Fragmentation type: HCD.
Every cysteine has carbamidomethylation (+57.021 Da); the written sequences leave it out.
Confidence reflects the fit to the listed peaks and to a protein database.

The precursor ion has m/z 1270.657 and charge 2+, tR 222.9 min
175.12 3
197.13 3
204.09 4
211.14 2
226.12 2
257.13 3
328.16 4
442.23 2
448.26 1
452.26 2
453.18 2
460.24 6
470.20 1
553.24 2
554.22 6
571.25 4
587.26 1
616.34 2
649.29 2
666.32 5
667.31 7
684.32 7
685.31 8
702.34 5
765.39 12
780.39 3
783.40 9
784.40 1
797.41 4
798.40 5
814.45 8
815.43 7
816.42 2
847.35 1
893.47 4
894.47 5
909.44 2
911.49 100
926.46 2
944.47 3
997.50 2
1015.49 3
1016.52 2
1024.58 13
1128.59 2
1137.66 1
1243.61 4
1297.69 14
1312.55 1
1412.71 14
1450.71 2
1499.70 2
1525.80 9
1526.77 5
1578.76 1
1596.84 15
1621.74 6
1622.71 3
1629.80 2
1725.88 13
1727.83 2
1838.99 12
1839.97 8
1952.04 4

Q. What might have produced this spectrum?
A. {"GNASGTTLLEALDCILPPTRPTDK": 0.99}

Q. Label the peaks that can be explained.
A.
- y4, 460.24
- y5, 616.34
- y7, 814.45
- y8, 911.49
- y9, 1024.58
- y10, 1137.66
- y11, 1297.69
- y12, 1412.71
- y13, 1525.80
- y14, 1596.84
- y15, 1725.88
- y16, 1838.99
- y17, 1952.04
- b8, 702.34
- b9, 815.43
- b10, 944.47
- b11, 1015.49
- b12, 1128.59
- b13, 1243.61
- b16, 1629.80
- y4-H2O, 442.23
- y8-H2O, 893.47
- y8-NH3, 894.47
- b6-H2O, 470.20
- b7-H2O, 571.25
- b8-H2O, 684.32
- b8-NH3, 685.31
- b9-H2O, 797.41
- b9-NH3, 798.40
- b10-H2O, 926.46
- b11-H2O, 997.50
- b15-NH3, 1499.70
- int LP, 211.14
- int PPTR, 452.26

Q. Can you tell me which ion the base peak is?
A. It is y8 at m/z 911.49: the last 8 residues (PPTRPTDK), charge 1+.